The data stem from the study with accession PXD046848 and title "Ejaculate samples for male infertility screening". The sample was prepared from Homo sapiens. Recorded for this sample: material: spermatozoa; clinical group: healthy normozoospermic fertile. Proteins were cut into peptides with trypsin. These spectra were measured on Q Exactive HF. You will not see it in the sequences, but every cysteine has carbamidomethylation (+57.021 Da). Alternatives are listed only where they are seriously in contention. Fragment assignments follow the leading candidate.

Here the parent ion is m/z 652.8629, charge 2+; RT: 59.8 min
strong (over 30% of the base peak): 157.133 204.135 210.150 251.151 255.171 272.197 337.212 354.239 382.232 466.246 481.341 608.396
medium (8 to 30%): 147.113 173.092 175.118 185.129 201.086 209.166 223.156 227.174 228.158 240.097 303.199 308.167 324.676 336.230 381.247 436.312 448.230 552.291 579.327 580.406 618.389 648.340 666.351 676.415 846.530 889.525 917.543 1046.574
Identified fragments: 147.113 [y1], 618.389 [y6], 889.525 [y9], 185.129 [b2], 552.291 [y11-NH3++], 157.133 [a2]
Peptide call: ALACSALGVTITK
Probability: 45%
Close rivals: none close
Precursor neutral mass: 1303.711 Da